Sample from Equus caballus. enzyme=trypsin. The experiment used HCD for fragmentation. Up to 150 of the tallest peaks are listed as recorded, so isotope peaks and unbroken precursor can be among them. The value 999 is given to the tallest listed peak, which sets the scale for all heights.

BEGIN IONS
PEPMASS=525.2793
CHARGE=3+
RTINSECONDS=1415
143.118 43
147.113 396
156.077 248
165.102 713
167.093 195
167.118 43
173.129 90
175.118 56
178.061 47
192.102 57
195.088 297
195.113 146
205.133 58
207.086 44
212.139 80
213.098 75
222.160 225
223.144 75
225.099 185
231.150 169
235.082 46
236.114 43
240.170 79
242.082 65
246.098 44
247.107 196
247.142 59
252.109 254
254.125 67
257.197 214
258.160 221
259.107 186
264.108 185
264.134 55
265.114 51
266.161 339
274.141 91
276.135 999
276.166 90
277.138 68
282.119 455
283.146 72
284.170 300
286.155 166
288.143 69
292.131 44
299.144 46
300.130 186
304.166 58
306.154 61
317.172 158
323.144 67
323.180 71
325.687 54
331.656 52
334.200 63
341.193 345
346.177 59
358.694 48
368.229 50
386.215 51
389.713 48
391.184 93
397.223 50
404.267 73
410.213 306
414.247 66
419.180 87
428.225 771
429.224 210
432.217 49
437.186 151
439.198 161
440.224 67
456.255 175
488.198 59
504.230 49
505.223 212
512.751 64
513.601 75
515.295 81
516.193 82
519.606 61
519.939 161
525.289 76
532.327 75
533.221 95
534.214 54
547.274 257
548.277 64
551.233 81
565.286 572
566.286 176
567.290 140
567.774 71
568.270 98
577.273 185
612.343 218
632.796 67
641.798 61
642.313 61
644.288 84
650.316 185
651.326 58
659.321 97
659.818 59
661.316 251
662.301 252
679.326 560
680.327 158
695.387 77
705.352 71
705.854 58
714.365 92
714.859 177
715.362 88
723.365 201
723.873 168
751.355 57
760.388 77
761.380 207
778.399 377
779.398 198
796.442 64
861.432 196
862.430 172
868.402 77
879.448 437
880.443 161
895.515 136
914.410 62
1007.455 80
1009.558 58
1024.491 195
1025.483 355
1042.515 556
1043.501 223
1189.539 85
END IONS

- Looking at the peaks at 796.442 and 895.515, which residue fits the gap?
  A residue mass of 99.068, that of valine (V), matches the observed gap of 99.073.

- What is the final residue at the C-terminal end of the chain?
  Residue: lysine (K).

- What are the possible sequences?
  KKFQYTVNHSGHK (confidence 99%)

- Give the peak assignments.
  - internal FQ, 276.135
- y4, 428.225
- y5, 565.286
- y6, 679.326
- y9, 1042.515
- internal HSG, 282.119
- y8, 879.448
- y1, 147.113
- y7, 778.399
- y9-NH3, 1025.483
- y3, 341.193
- y2-H2O, 266.161
- y4-H2O, 410.213
- y2, 284.170
- internal GH, 195.088
- y5-H2O, 547.274
- internal NH, 252.109
- y6-NH3, 662.301
- y6-H2O, 661.316
- b2, 257.197
- y4 M+1, 429.224
- y7-NH3, 761.380
- y12++, 723.365
- y7 M+1, 779.398
- y8-H2O, 861.432
- y9-H2O, 1024.491
- internal GH-CO, 167.093
- y11-H2O++, 650.316
- internal HSG-H2O, 264.108
- y10-NH3++, 577.273
- internal HS, 225.099
- y12-NH3++, 714.859
- y5 M+1, 566.286
- y8-H2O M+1, 862.430
- y12++ M+1, 723.873
- internal FQY, 439.198
- y6 M+1, 680.327
- internal KFQY, 567.290
- b7, 895.515
- y11++, 659.321
- b12++, 714.365
- y5-H2O++, 274.141
- y12-NH3++ M+1, 715.362
- internal HSGH, 419.180
- b4-NH3, 515.295
- b2-NH3, 240.170
- b5, 695.387
- y7-H2O, 760.388
- b4, 532.327
- b3, 404.267
- y5++, 283.146
- b12-H2O++, 705.352
- internal FQ M+1, 277.138
- y8++, 440.224
- b6, 796.442
- y5-H2O M+1, 548.277
- y9-H2O++, 512.751
- precursor-NH3+++, 519.606
- y11++ M+1, 659.818
- b8, 1009.558
- b12-H2O++ M+1, 705.854
- internal QY-CO, 264.134
- y6-NH3++, 331.656
- internal HSG-H2O M+1, 265.114
- b6-H2O++, 389.713
- internal QY, 292.131

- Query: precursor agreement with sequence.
  Computed m/z 525.2793, giving 0.0 ppm error.

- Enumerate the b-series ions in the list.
  b2, b3, b4, b5, b6, b7, b8 and b12.

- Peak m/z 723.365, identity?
  Ion y12++ is the peak at m/z 723.365: the last 12 residues (KFQYTVNHSGHK), charge 2+.

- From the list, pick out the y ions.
  y1, y2, y3, y4, y5, y6, y7, y8, y9, y11 and y12.